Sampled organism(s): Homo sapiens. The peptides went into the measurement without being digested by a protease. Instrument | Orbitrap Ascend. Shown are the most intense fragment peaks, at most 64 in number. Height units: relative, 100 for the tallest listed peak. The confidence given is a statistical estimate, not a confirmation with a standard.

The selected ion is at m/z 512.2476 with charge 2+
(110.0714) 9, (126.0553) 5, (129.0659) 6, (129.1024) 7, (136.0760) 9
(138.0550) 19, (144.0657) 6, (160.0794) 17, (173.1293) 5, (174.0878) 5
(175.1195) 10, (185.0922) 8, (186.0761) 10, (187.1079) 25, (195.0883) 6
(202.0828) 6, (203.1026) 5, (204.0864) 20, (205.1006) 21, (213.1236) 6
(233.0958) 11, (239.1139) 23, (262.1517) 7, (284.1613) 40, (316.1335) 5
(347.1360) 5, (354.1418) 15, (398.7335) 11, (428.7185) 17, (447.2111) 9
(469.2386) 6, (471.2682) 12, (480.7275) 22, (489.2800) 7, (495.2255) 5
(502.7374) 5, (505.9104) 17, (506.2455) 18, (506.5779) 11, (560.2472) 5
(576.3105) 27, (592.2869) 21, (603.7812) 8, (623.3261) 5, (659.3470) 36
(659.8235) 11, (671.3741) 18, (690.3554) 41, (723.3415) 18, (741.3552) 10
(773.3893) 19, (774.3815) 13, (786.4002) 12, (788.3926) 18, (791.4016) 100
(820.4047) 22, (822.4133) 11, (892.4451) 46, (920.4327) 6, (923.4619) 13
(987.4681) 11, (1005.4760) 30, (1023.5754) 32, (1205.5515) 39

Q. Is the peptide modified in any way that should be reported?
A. The answer is no.

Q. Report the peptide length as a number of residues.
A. A total of 9 residues.

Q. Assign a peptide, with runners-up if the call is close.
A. {"MTTNSNISR": "99%"}

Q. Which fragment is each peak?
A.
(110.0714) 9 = unassigned, (126.0553) 5 = unassigned, (129.0659) 6 = unassigned, (129.1024) 7 = unassigned, (136.0760) 9 = unassigned
(138.0550) 19 = unassigned, (144.0657) 6 = unassigned, (160.0794) 17 = unassigned, (173.1293) 5 = unassigned, (174.0878) 5 = unassigned
(175.1195) 10 = y1, (185.0922) 8 = unassigned, (186.0761) 10 = unassigned, (187.1079) 25 = unassigned, (195.0883) 6 = unassigned
(202.0828) 6 = unassigned, (203.1026) 5 = unassigned, (204.0864) 20 = unassigned, (205.1006) 21 = a2, (213.1236) 6 = unassigned
(233.0958) 11 = b2, (239.1139) 23 = unassigned, (262.1517) 7 = y2, (284.1613) 40 = unassigned, (316.1335) 5 = b3-H2O
(347.1360) 5 = unassigned, (354.1418) 15 = unassigned, (398.7335) 11 = unassigned, (428.7185) 17 = unassigned, (447.2111) 9 = unassigned
(469.2386) 6 = unassigned, (471.2682) 12 = y4-H2O, (480.7275) 22 = unassigned, (489.2800) 7 = y4, (495.2255) 5 = unassigned
(502.7374) 5 = unassigned, (505.9104) 17 = unassigned, (506.2455) 18 = unassigned, (506.5779) 11 = unassigned, (560.2472) 5 = unassigned
(576.3105) 27 = y5, (592.2869) 21 = unassigned, (603.7812) 8 = unassigned, (623.3261) 5 = unassigned, (659.3470) 36 = unassigned
(659.8235) 11 = unassigned, (671.3741) 18 = unassigned, (690.3554) 41 = y6, (723.3415) 18 = unassigned, (741.3552) 10 = unassigned
(773.3893) 19 = y7-H2O, (774.3815) 13 = y7-NH3, (786.4002) 12 = unassigned, (788.3926) 18 = unassigned, (791.4016) 100 = y7
(820.4047) 22 = unassigned, (822.4133) 11 = unassigned, (892.4451) 46 = y8, (920.4327) 6 = unassigned, (923.4619) 13 = unassigned
(987.4681) 11 = unassigned, (1005.4760) 30 = unassigned, (1023.5754) 32 = unassigned, (1205.5515) 39 = unassigned
Looks chimeric with: THDPNKEAL (2+, m/z 512.76): 239.1139 = b2 | 354.1418 = b3 | 671.3741 = y6 | 786.4002 = y7 | 923.4619 = y8